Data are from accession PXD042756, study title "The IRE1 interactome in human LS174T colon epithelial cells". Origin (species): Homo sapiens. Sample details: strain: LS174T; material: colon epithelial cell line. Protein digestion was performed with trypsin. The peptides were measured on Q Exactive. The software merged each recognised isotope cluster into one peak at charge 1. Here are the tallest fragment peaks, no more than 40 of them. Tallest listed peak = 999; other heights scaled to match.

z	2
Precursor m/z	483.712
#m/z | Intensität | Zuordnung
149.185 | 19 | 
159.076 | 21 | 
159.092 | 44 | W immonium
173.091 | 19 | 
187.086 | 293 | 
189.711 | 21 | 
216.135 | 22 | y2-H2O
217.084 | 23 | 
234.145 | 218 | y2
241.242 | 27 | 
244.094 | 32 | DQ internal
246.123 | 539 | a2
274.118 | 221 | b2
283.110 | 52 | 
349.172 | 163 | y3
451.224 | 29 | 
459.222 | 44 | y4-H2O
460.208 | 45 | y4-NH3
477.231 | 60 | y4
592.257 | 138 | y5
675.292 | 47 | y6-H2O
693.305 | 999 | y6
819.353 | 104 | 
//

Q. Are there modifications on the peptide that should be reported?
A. No, none.

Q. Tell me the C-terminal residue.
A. Lysine (K)

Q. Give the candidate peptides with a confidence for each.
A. SWTDQDSK (prob. 99%)

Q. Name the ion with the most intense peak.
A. m/z 693.305 = y6; the last 6 residues (TDQDSK), charge 1+.